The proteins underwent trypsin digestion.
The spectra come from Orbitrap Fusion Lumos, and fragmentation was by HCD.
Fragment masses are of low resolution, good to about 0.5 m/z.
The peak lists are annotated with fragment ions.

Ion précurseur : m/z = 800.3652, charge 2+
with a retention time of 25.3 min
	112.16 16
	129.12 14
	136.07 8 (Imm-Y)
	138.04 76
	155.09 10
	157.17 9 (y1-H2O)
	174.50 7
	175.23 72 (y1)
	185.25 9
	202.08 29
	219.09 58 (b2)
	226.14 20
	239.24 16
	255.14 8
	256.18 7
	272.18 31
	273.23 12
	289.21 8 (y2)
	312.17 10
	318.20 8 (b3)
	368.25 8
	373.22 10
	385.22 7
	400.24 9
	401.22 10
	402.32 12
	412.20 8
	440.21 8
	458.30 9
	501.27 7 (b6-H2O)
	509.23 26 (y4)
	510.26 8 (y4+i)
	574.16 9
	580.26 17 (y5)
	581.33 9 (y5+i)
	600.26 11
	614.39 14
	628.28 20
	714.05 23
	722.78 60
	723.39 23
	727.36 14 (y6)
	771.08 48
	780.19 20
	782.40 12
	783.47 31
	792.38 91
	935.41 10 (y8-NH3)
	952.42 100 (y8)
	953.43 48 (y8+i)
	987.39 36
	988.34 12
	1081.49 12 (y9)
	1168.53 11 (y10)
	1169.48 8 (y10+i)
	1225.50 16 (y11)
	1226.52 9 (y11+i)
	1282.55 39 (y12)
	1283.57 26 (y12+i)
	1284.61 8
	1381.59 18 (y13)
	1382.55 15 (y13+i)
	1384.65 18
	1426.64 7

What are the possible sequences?
AM[Oxidation]VGGSEPQFAGYNR [0.99]

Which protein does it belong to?
Penicillin-binding protein 1B (mrcB, P02919), residues 486 to 500.